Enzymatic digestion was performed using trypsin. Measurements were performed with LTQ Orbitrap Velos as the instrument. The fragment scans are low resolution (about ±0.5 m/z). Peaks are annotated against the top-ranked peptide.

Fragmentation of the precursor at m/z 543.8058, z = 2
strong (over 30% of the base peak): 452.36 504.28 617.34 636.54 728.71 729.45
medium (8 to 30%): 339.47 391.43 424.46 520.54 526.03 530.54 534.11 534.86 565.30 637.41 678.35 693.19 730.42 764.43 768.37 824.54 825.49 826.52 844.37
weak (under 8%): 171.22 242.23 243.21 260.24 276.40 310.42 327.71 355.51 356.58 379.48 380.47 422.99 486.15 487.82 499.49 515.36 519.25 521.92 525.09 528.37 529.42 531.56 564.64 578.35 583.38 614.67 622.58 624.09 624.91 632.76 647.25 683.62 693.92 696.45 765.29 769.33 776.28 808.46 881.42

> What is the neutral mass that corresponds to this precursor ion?
1085.597 Da, obtained as 2 × (m/z − 1.00728).

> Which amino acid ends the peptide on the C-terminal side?
That is lysine (K).

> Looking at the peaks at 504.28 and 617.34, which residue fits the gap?
The spacing comes out at 113.06. That corresponds to leucine or isoleucine (L/I), residue mass 113.08.

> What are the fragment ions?
617.34 -> y5, 504.28 -> y4, 565.30 -> b5-18, 678.35 -> b6-18, 534.86 -> parent-18^2+, 844.37 -> y7, 730.42 -> y6, 486.15 -> y4-18, 696.45 -> b6, 583.38 -> b5

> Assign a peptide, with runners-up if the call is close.
ELNLLLDEK
P(correct): 0.99

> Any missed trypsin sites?
Count: 0.

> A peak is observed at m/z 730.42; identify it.
That's y6 at m/z 730.42, in other words the last 6 residues (LLLDEK), charge 1+.

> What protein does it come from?
Dystonin (BEMITA_LOCUS4293, A0A9P0A7J0), residues 4231 to 4239.

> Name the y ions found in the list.
y4, y5, y6 and y7.